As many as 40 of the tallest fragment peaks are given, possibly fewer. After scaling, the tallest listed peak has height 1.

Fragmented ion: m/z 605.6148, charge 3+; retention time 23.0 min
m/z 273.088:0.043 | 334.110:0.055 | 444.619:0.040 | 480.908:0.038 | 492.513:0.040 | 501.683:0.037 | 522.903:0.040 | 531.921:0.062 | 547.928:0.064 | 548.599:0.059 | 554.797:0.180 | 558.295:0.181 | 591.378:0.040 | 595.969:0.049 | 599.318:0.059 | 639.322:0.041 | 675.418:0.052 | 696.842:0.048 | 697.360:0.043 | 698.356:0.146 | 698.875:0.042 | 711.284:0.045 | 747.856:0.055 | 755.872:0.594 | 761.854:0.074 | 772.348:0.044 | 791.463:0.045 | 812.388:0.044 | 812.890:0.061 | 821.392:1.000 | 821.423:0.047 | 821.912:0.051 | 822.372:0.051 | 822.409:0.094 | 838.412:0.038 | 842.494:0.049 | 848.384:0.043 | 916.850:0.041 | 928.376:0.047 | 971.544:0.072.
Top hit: [Acetyl]-MMDSEAHEKRPPMLT
Estimated confidence: 99%
Mods: acetylation on the N-terminus
Chemical formula: C75H123N21O25S3
Mass error: +3.6 ppm
Explained intensity: 66%
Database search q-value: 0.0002
From protein: Mitochondrial nicotinamide adenine dinucleotide transporter SLC25A51 (Slc25a51, Q5HZI9)
Protein positions: 1-15
Organism: Mus musculus
Neutral mass: 1813.823 Da
Matched peaks:
- int MDS, 334.110
- y14^3, 547.928
- y9^2, 554.797
- y5, 558.295
- y6-NH3, 697.360
- y12^2, 698.356
- y13^2, 755.872
- y14-H2O^2, 812.388
- y14-NH3^2, 812.890
- y14^2, 821.392
- y7, 842.494
- b14^2, 848.384
- y8, 971.544

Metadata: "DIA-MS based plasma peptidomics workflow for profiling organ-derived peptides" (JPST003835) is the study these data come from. The sample was sourced from Mus musculus. Experimental condition: material: pancreas; extract: endogenous peptide extract. The peptides went into the measurement without being digested by a protease. MS instrument: timsTOF HT.